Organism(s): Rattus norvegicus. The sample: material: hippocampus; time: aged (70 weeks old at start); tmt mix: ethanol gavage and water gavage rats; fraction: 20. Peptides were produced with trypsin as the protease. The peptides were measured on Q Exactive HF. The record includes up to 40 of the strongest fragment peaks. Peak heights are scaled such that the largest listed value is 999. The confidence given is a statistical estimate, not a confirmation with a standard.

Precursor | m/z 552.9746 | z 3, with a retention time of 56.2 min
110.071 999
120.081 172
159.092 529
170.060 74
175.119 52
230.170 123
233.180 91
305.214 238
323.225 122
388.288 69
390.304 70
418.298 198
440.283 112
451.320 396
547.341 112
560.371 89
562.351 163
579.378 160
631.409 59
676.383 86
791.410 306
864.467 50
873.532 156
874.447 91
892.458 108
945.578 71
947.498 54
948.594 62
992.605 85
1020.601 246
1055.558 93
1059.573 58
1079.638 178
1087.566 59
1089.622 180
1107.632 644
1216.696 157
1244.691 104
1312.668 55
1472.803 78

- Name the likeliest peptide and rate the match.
  [TMTpro]-IEEDTWQK[TMTpro]
Est. probability: 0.99
Other possibilities: nothing close

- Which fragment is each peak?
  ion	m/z
y1	451.32
y2	579.38
b1	418.30
b2	547.34
b3	676.38
b4	791.41
b5	892.46
y2-17	562.35
b5-18	874.45
a1	390.30
a5	864.47
imm(W)	159.09
cleaved tag	305.21

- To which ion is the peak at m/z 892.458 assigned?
  That peak, m/z 892.458, is b5: the first 5 residues (IEEDT), charge 1+.

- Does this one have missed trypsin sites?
  No.

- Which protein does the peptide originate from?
  Calcium-activated potassium channel subunit alpha-1 (Kcnma1, Q62976), residues 585 to 592.